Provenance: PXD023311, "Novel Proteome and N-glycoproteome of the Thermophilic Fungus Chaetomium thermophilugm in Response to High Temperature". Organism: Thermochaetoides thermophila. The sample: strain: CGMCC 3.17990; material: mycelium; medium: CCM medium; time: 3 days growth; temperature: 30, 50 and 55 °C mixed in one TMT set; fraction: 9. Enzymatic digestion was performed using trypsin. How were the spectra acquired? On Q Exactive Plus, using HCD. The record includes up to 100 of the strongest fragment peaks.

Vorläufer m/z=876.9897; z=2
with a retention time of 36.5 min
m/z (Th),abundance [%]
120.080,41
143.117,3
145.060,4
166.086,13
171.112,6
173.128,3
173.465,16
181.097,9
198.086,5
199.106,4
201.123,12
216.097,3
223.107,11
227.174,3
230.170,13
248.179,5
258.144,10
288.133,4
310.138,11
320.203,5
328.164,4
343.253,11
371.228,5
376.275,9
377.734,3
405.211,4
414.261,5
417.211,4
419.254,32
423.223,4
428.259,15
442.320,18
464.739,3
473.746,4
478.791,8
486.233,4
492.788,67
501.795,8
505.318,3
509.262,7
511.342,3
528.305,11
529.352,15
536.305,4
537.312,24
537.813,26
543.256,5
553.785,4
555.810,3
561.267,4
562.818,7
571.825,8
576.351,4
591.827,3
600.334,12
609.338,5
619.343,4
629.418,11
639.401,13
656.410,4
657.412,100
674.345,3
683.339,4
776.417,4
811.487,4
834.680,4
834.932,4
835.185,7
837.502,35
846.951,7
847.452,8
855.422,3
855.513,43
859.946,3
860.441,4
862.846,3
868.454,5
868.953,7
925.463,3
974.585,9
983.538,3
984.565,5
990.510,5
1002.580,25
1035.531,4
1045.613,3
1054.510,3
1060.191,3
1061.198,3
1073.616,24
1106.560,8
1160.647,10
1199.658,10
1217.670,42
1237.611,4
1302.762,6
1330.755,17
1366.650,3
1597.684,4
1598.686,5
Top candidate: [+229.1629]-LVSQPTFASGLLSGF
How sure: 99%
Molecular formula: C79[13C]4H130N17[15N]O23
Theoretical neutral mass: 1751.9661 Da
Error: -0.7 ppm
Intensity explained: 56%
Backbone bonds with an ion: 13 of 14
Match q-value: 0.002
Organism: Chaetomium thermophilum
Specificity: one end was not made by the enzyme
Residues the ladder does not order: P5-T6
Annotated peaks:
166.086 y1+
223.107 y2+
310.138 y3+
423.223 y4+
536.305 y5+
343.253 b1+
442.320 b2+
529.352 b3+
657.412 b4+
855.513 b6+
1002.580 b7+
1073.616 b8+
1160.647 b9+
1217.670 b10+
1330.755 b11+
405.211 y4-H2O+
511.342 b3-H2O+
639.401 b4-H2O+
837.502 b6-H2O+
984.565 b7-H2O+
1199.658 b10-H2O+
629.418 a4+
974.585 a7+
1302.762 a11+
143.117 GL-CO internal
145.060 SG internal
171.112 GL internal
173.128 LS-CO internal
181.097 PT-H2O internal
198.086 SQ-H2O internal
199.106 PT internal
201.123 LS internal
216.097 SQ internal
227.174 LL internal
258.144 SGL internal
371.228 SGLL internal
417.211 PTFA internal
561.267 PTFASG internal
120.080 immonium F
230.170 whole tag